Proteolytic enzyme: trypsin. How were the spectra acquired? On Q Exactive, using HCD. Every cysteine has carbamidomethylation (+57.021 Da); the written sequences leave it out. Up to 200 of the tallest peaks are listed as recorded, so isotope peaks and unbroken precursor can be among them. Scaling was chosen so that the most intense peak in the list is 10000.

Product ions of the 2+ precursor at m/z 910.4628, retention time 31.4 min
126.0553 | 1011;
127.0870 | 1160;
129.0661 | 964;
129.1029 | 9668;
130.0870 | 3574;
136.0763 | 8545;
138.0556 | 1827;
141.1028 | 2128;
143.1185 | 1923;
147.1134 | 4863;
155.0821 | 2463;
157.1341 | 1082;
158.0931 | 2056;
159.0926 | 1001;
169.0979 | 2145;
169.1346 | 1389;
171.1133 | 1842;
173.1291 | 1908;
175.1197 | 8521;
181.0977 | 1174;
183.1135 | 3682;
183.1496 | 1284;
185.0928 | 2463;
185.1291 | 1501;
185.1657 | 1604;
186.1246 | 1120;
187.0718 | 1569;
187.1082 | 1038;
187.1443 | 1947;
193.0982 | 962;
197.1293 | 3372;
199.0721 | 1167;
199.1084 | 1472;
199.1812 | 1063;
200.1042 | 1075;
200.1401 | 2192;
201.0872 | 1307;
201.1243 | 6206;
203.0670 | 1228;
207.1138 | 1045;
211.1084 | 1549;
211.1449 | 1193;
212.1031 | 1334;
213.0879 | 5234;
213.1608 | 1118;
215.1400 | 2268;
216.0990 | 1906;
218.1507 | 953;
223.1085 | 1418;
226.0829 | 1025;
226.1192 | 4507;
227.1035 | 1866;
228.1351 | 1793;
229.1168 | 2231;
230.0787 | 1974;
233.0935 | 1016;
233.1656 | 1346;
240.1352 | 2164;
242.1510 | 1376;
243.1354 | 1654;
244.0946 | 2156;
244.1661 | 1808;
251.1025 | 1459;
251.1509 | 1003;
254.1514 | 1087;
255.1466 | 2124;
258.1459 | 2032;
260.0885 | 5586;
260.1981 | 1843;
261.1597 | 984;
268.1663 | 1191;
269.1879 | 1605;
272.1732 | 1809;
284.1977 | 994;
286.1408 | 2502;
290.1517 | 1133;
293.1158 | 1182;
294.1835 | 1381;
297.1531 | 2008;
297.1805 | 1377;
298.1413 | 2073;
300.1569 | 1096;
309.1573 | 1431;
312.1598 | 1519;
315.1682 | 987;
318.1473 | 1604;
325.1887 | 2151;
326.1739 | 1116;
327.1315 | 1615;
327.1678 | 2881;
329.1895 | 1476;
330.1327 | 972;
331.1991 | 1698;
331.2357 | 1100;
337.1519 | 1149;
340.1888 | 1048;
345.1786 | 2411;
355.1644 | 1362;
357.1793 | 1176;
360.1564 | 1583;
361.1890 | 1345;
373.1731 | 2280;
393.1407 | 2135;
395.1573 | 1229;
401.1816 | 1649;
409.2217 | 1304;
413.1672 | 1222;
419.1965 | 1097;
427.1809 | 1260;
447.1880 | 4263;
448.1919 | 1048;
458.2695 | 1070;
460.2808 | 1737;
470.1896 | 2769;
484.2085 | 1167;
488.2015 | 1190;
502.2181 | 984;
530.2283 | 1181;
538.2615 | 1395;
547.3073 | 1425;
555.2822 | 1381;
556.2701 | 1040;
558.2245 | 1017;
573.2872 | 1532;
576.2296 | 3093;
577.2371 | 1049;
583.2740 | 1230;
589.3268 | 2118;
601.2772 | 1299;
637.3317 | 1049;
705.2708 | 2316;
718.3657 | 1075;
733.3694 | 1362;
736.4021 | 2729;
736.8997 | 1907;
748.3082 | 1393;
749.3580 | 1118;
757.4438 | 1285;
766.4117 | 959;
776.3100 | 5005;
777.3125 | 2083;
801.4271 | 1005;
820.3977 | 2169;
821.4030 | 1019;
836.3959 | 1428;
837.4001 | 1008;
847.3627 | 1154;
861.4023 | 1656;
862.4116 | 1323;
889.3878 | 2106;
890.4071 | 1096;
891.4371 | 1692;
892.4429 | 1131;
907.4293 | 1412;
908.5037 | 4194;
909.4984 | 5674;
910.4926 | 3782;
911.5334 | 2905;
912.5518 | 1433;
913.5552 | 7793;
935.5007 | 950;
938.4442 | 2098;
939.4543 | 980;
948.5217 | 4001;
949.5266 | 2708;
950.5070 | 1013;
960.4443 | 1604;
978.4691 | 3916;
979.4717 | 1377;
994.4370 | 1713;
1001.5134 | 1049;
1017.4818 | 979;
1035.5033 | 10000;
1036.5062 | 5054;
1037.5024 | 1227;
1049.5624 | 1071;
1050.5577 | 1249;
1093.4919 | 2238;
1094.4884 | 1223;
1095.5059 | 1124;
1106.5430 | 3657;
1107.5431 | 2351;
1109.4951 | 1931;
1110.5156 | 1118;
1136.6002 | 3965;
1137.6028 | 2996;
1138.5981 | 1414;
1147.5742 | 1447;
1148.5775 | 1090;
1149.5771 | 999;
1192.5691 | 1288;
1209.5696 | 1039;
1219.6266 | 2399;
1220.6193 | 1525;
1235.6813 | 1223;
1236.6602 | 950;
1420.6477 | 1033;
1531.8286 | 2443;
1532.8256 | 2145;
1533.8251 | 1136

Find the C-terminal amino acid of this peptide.
Lysine (K)

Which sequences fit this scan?
EVSDGIIAPGYEEEALK
Confidence: confident

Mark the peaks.
y9 1035.5033
y1-H2O 129.1029
immonium Y 136.0763
a2 201.1243
int. SDG 260.0885
y9 iso1 1036.5062
y1 147.1134
int. APG 226.1192
int. PGYE 447.1880
y10 1106.5430
y1-NH3 130.0870
int. PGYEE 576.2296
b5-H2O 470.1896
int. DGI 286.1408
y11 1219.6266
y10 iso1 1107.5431
int. PGYEEE 705.2708
int. SDGI 373.1731
b2 229.1168
y5 589.3268
y8 938.4442
b3-H2O 298.1413
y2 260.1981
y4 460.2808
int. PGY 318.1473
b2-H2O 211.1084
y11 iso1 1220.6193
b6-H2O 583.2740
y9 iso2 1037.5024
b4-H2O 413.1672
b5 488.2015
y3 331.2357
y6 718.3657
int. PGYEE iso1 577.2371
int. PGYE iso1 448.1919
int. GII 284.1977
y8 iso1 939.4543
int. EEA 330.1327

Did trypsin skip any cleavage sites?
It has none.

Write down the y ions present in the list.
y1, y2, y3, y4, y5, y6, y8, y9, y10 and y11.

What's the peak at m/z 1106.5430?
You are looking at y10 at m/z 1106.5430, which corresponds to the last 10 residues (APGYEEEALK), charge 1+.